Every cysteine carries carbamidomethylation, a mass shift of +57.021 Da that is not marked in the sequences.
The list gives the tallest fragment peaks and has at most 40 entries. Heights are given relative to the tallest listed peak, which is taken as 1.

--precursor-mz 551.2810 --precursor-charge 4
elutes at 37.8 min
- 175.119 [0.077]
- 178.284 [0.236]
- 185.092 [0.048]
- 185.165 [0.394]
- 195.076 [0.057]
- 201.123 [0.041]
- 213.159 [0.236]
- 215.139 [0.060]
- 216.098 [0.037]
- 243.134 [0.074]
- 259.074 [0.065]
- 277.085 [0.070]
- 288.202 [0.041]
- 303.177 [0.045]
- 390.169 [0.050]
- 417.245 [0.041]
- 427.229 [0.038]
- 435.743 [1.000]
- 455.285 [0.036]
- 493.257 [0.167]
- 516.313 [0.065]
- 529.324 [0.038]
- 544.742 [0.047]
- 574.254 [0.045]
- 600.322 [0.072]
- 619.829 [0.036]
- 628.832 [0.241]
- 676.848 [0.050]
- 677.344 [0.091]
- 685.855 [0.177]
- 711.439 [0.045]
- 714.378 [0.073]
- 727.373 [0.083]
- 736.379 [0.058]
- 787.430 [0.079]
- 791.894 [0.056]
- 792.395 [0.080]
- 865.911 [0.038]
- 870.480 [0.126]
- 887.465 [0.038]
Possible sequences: {"LVIEM[Oxidation]ETNGTIDPEEAIRR": 0.99}
Precursor mass error: -2.2 ppm
Share of listed intensity explained: 78%
Backbone bonds with an ion: 9 of 18
From protein: DNA-directed RNA polymerase subunit alpha (rpoA, P0A7Z6)
Measured neutral mass: 2201.095 Da
Fragment assignments:
435.743,y7++
185.165,a2
628.832,y11++
213.159,b2
685.855,y12++
493.257,y8++
870.480,y7
677.344,y12-NH3++
727.373,y13-H2O++
792.395,y14-H2O++ isotope
175.119,y1
243.134,int. IE
600.322,y10++
277.085,int. EM[Oxidation]
259.074,int. EM[Oxidation]-H2O
215.139,int. TI
736.379,y13++
791.894,y14-H2O++
676.848,y12-H2O++
390.169,int. IEM[Oxidation]
427.229,y7-NH3++
865.911,y15-NH3++
216.098,int. TN
455.285,b4
619.829,y11-H2O++

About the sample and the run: The analysed material came from Escherichia coli. Anti-FLAG pulldown with TEV elution; sulfo-SDA crosslinking (50-1000 µM) with UV stimulation at 365 nm; LysC/trypsin digestion; Superdex peptide SEC fractionation; nanoLC on 50 cm EASY-Spray C18; Orbitrap Fusion Lumos DDA with HCD; xiSEARCH. Recorded for this sample: run type: fraction series; strain: K12; material: affinity pull-down eluate from cell lysate; genotype: SPA-tagged yacL; treatment: anti-FLAG pull-down, bait YacL; extract: sulfo-SDA crosslinked tryptic peptides, peptide size exclusion fraction; fraction: SEC fraction 08. Proteins were digested with trypsin. Measurements were performed with Orbitrap Fusion Lumos as the instrument.